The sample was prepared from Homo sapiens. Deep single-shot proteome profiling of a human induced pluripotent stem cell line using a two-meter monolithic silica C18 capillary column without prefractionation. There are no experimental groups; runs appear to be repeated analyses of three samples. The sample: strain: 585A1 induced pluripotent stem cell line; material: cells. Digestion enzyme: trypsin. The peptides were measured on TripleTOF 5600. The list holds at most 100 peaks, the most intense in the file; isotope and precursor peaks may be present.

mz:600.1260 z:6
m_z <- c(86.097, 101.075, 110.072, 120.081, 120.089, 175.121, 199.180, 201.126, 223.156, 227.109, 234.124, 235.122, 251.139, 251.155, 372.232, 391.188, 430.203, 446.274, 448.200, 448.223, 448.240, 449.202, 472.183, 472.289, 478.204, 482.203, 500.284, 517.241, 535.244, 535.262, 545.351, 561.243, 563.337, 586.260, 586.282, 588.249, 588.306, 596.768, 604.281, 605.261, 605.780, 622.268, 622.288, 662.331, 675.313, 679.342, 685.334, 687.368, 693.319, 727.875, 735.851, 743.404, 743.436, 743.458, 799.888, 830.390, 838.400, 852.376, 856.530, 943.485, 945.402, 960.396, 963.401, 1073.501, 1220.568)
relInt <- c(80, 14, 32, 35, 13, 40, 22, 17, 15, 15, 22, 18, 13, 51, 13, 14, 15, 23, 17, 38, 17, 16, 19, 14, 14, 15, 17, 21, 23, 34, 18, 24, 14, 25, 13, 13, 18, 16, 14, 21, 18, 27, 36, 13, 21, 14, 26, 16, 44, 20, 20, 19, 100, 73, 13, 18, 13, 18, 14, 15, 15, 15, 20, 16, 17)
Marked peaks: y1 = 175.121; y3 = 391.188; y4 = 448.223; y5 = 535.244; y6 = 622.288; y7 = 693.319; b2 = 251.155; b7 = 838.400; b10(2+) = 605.780; b11(2+) = 662.331; b12(2+) = 735.851; b13(2+) = 799.888; y4-H2O = 430.203; y5-H2O = 517.241; y6-H2O = 604.281; y6-NH3 = 605.261; y7-H2O = 675.313; b4-H2O(2+) = 234.124; b10-H2O(2+) = 596.768; a2 = 223.156; internal-PH = 235.122; internal-HNET = 482.203; Imm-L/I = 86.097; Imm-H = 110.072; Imm-F = 120.081
Call: LHSFESHKDEIFQVQWSPHNETILASSGTDR (high)
Modifications: none
Precursor error: -0.1 ppm
Intensity explained: 43%
Bond coverage: 12 of 30
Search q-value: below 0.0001
Protein match: Histone-binding protein RBBP4 (RBBP4, Q09028)
Taxon: Homo sapiens
Observed mass: 3594.712 Da